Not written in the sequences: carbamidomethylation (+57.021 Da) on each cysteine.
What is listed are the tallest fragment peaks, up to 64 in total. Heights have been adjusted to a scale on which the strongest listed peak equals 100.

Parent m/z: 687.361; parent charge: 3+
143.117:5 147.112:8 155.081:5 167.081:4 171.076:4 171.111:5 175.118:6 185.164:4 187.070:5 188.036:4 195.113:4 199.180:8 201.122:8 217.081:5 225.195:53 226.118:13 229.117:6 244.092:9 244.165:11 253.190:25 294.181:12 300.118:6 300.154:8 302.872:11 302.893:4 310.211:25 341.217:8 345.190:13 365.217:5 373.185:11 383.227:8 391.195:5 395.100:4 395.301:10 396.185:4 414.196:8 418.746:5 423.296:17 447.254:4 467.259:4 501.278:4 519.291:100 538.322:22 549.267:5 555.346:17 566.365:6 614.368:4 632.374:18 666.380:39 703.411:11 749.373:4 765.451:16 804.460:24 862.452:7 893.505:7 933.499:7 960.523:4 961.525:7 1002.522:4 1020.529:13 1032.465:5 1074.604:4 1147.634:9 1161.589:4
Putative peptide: [+26.0157]-IIGLDQVAGM[+15.9949]SETALPGAFK
Confidence in the match: good, 90%
Modifications: an acetaldehyde adduct on the N-terminus and oxidation on M10
Explained intensity: 71%
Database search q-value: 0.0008
Taxon: Mus musculus
Measured neutral mass: 2059.061 Da
Peaks accounted for:
y5: 519.29
a2: 225.20
b6: 666.38
b2: 253.19
b3: 310.21
y8: 804.46
b5: 538.32
y6: 632.37
b4: 423.30
b7: 765.45
internal PGA: 226.12
y10: 1020.53
y2: 294.18
y7: 703.41
internal PGAF: 373.19
a4: 395.30
internal DQ: 244.09
y1: 147.11
internal TALP: 383.23
internal LD-CO: 201.12
internal GLDQ: 414.20
y9: 933.50
b9: 893.51
internal LD: 229.12
y3: 365.22
internal IG-CO: 143.12
internal SE: 217.08
internal PG: 155.08
internal IG: 171.11
y10-H2O: 1002.52

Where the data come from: Species: Mus musculus. Conditions of this sample: genotype: wild type; treatment: anti-MCCA antibody pull-down. Proteins were cut into peptides with trypsin. The peptide ions were fragmented by HCD; the mass spectrometer was Q Exactive.